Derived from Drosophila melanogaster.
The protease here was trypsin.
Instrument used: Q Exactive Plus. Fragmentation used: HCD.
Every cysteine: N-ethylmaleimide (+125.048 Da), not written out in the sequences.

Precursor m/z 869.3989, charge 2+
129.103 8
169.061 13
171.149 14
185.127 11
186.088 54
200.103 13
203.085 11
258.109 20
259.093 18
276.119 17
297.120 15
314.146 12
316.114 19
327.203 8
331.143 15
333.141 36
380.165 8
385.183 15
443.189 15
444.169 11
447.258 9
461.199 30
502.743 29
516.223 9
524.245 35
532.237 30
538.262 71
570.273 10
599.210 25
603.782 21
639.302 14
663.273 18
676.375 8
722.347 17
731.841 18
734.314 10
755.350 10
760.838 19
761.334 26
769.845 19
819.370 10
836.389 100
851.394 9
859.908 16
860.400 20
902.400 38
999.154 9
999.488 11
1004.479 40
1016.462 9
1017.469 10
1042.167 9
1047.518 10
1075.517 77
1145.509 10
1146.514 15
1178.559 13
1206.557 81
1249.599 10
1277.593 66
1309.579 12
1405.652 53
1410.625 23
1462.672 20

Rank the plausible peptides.
R(+10.01)GGNEPTNPAAMAQGQE
ID confidence: 0.99

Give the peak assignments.
186.088: int QG, 200.103: int AQ, 203.085: int AM, 258.109: y2-H2O, 259.093: y2-NH3, 276.119: y2, 314.146: int QGQ, 316.114: y3-NH3, 331.143: int MAQ, 333.141: y3, 385.183: int AQGQ, 443.189: y4-H2O, 444.169: y4-NH3, 461.199: y4, 502.743: b10++, 524.245: b5, 532.237: y5, 538.262: b11++, 570.273: int PAAMAQ, 603.782: b12++, 639.302: b13++, 663.273: y6, 722.347: b7, 731.841: b15++, 734.314: y7, 819.370: b8-NH3, 836.389: b8, 860.400: parent-H2O++, 902.400: y9, 1004.479: b10, 1047.518: a11, 1075.517: b11, 1178.559: a12, 1206.557: b12, 1249.599: a13, 1277.593: b13, 1405.652: b14, 1462.672: b15

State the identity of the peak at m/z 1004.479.
m/z 1004.479 corresponds to b10, i.e. the first 10 residues (RGGNEPTNPA), charge 1+.

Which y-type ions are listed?
y2, y3, y4, y5, y6, y7 and y9.

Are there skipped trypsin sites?
There are none.